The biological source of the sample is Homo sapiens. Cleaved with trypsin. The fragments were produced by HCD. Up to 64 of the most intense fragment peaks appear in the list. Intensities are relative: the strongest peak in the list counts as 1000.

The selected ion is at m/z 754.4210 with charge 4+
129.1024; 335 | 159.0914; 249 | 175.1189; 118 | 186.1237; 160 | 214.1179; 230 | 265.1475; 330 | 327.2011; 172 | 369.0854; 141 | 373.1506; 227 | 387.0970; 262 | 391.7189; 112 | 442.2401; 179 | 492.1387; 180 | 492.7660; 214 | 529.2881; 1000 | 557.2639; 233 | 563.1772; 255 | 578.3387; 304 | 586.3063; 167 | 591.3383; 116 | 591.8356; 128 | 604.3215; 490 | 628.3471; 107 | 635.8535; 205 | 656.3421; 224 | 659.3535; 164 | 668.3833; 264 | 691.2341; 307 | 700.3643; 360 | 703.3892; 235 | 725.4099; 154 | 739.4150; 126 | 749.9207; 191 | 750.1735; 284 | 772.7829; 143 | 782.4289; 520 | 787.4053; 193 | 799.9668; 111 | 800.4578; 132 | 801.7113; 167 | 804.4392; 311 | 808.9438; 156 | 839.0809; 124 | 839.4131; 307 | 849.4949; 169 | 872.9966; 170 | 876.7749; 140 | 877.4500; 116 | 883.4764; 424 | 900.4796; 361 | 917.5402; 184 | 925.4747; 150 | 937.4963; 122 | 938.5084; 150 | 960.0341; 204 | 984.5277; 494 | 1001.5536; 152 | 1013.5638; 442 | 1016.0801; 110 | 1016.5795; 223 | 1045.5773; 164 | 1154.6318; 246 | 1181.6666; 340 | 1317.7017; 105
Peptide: SREVIDSIIKEKTVVYGITTGFGKFAR, 0.99
Modified residues: none; Share of listed intensity explained: 43%; Cleavages seen: 15 of 26; Protein's organism: Homo sapiens; Stretches of unproven order: S1-D6, K10-E11, T13-V14, G17-I18, G23-A26
Ion assignments: y(1) = 175.12, int. GK = 186.12, y(7)++ = 391.72, y(8)++ = 442.24, y(9)++ = 492.77, y(5) = 578.34, b(11)++ = 635.85, y(12)++ = 659.35, b(6) = 700.36, y(6) = 725.41, precursor-H2O++++ = 749.92, precursor-NH3++++ = 750.17, y(7) = 782.43, b(7) = 787.41, b(14)++ = 799.97, y(15)++ = 808.94, b(15)++ = 849.49, y(16)++ = 873.00, y(8) = 883.48, b(8) = 900.48, y(9) = 984.53, y(18)++ = 1001.55, b(9) = 1013.56, b(18)++ = 1016.08, b(18)++ M+1 = 1016.58, y(11) = 1154.63, y(12) = 1317.70